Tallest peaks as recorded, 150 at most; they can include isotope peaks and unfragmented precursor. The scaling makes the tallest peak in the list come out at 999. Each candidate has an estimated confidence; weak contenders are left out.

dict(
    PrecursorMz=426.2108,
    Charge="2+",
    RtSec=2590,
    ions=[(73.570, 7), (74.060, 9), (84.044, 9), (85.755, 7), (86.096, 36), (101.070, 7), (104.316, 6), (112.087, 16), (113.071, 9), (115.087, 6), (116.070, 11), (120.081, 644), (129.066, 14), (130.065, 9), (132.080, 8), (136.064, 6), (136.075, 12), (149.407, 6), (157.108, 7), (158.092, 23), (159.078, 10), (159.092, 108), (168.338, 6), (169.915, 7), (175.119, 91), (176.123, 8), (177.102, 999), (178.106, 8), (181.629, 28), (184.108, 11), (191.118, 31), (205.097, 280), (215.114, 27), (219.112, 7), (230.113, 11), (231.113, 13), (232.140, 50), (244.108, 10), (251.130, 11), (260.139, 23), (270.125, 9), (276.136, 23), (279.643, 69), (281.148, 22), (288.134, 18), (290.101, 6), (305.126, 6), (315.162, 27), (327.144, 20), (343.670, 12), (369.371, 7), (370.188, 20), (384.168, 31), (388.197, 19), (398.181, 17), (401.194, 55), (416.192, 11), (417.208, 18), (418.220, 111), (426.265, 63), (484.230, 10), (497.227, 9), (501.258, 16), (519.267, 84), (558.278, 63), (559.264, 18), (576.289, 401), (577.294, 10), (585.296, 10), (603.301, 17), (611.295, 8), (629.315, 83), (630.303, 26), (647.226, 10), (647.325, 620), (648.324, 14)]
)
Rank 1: GFAGTWGR, probability 0.99
Chemical formula: C39H54N12O10; Monoisotopic mass: 850.4086 Da; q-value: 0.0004; Neutral mass: 850.407 Da; Order not fixed by the main ion series: G1-F2
Marked peaks: 74.06 = imm T | 101.07 = int AG-28 | 112.09 = imm R-17 | 120.08 = imm F | 129.07 = int AG | 157.11 = y1-18 | 158.09 = y1-17 | 159.08 = int GT | 159.09 = imm W | 175.12 = y1 | 176.12 = y1 M+1 | 177.10 = a2 | 178.11 = a2 M+1 | 191.12 = int FA-28 | 205.10 = b2 | 215.11 = y2-17 | 219.11 = int FA | 230.11 = int AGT | 232.14 = y2 | 244.11 = int WG | 251.13 = y4-18^2 | 260.14 = y4^2 | 270.13 = int TW-18 | 276.14 = b3 | 279.64 = y5-18^2 | 288.13 = int TW | 315.16 = y6-18^2 | 401.19 = y3-17 | 416.19 = b5-18 | 417.21 = prec-18^2 | 418.22 = y3 | 501.26 = y4-18 | 519.27 = y4 | 558.28 = y5-18 | 559.26 = y5-17 | 576.29 = y5 | 577.29 = y5 M+1 | 629.32 = y6-18 | 630.30 = y6-17 | 647.33 = y6 | 648.32 = y6 M+1

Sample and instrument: The sample under study is from Arabidopsis thaliana. The enzyme used for digestion was trypsin. Precursors were fragmented using HCD; instrument: Orbitrap Fusion.